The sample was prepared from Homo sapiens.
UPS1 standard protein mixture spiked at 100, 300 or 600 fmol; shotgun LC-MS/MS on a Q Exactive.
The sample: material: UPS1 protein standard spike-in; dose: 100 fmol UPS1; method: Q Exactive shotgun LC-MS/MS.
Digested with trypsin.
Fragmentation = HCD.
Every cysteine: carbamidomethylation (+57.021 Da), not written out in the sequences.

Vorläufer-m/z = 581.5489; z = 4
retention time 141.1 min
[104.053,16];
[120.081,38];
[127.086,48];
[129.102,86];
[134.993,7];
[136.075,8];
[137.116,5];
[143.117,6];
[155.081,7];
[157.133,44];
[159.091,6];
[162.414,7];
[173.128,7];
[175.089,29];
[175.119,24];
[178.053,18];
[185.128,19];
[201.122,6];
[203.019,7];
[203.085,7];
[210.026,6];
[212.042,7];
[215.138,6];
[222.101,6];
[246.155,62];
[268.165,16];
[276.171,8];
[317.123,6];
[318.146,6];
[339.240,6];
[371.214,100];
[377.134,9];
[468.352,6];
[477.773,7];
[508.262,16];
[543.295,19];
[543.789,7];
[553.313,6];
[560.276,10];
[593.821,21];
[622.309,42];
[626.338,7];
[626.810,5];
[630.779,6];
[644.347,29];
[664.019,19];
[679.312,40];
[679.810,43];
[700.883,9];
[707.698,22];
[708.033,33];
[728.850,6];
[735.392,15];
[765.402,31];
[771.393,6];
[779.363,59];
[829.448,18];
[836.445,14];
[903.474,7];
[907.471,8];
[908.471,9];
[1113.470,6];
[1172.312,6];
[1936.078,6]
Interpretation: AMMNAFKEITTMADRINLPR - 99%
Formula: C99H167N29O29S3; Calculated mass: 2322.1647 Da; Intensity explained: 29%; Protein match: Transcription initiation factor IIB (GTF2B, Q00403)
Fragment ions:
[104.053,16] (immonium M);
[120.081,38] (immonium F);
[127.086,48] (unknown);
[129.102,86] (unknown);
[134.993,7] (unknown);
[136.075,8] (unknown);
[137.116,5] (unknown);
[143.117,6] (unknown);
[155.081,7] (unknown);
[157.133,44] (unknown);
[159.091,6] (unknown);
[162.414,7] (unknown);
[173.128,7] (unknown);
[175.089,29] (a(2));
[175.119,24] (y(1));
[178.053,18] (unknown);
[185.128,19] (unknown);
[201.122,6] (unknown);
[203.019,7] (unknown);
[203.085,7] (b(2));
[210.026,6] (unknown);
[212.042,7] (unknown);
[215.138,6] (unknown);
[222.101,6] (unknown);
[246.155,62] (unknown);
[268.165,16] (unknown);
[276.171,8] (unknown);
[317.123,6] (unknown);
[318.146,6] (unknown);
[339.240,6] (unknown);
[371.214,100] (unknown);
[377.134,9] (unknown);
[468.352,6] (unknown);
[477.773,7] (y(8)++);
[508.262,16] (unknown);
[543.295,19] (y(9)++);
[543.789,7] (unknown);
[553.313,6] (y(14)+++);
[560.276,10] (b(10)-H2O++);
[593.821,21] (y(10)++);
[622.309,42] (unknown);
[626.338,7] (unknown);
[626.810,5] (unknown);
[630.779,6] (unknown);
[644.347,29] (y(11)++);
[664.019,19] (y(17)+++);
[679.312,40] (unknown);
[679.810,43] (unknown);
[700.883,9] (y(12)++);
[707.698,22] (y(18)+++);
[708.033,33] (y(18)+++ iso1);
[728.850,6] (unknown);
[735.392,15] (unknown);
[765.402,31] (y(13)++);
[771.393,6] (unknown);
[779.363,59] (unknown);
[829.448,18] (y(14)++);
[836.445,14] (unknown);
[903.474,7] (unknown);
[907.471,8] (unknown);
[908.471,9] (unknown);
[1113.470,6] (unknown);
[1172.312,6] (unknown);
[1936.078,6] (unknown)